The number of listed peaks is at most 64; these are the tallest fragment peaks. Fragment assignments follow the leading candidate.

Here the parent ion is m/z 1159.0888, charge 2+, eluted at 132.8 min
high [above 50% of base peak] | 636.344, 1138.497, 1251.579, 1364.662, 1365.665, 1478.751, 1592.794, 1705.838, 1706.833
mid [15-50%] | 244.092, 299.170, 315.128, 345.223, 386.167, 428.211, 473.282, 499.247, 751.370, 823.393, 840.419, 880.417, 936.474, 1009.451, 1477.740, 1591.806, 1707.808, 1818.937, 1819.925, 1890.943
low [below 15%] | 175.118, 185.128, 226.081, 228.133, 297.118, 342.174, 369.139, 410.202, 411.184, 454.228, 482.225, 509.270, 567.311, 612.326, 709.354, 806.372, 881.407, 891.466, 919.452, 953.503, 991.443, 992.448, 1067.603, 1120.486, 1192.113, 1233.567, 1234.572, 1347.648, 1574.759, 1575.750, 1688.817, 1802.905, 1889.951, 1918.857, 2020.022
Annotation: y1 at 175.118, b2 at 185.128, internal NE-H2O at 226.081, internal IN at 228.133, internal NE at 244.092, internal NEA-H2O at 297.118, b3 at 299.170, internal NEA at 315.128, internal LNN at 342.174, y3 at 345.223, b4-H2O at 410.202, b4-NH3 at 411.184, b4 at 428.211, y4 at 473.282, b5-NH3 at 482.225, b5 at 499.247, b6 at 612.326, y5 at 636.344, b7-NH3 at 709.354, y6 at 751.370, b8-NH3 at 823.393, b8 at 840.419, y7 at 880.417, b9-NH3 at 936.474, b9 at 953.503, y8-H2O at 991.443, y8-H2O iso1 at 992.448, y8 at 1009.451, y9-H2O at 1120.486, y9 at 1138.497, y10-H2O at 1233.567, y10-H2O iso1 at 1234.572, y10 at 1251.579, y11-NH3 at 1347.648, y11 at 1364.662, y11 iso1 at 1365.665, y12 at 1477.740, y12 iso1 at 1478.751, y13-NH3 at 1574.759, y13 at 1591.806, y14-NH3 at 1688.817, y14 at 1705.838, y14 iso1 at 1706.833, y16 at 1889.951, y16 iso1 at 1890.943
Possible identities: {"AINEALNNLLIEEEDYQGLR": "99%"}
Mods: none; Formula: C100H161N27O36; Theoretical neutral mass: 2316.1598 Da; Precursor error: +1.4 ppm; Matched intensity: 82%; Neutral mass: 2316.163 Da

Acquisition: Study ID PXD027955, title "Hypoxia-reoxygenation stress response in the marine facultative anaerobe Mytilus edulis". Derived from Mytilus edulis. Experimental condition: material: digestive gland mitochondria; extract: phosphoprotein enrichment; treatment: hypoxia-reoxygenation (10 min anoxia, 15 min reoxygenation). The digestion used trypsin. The experiment used Q Exactive as its mass spectrometer.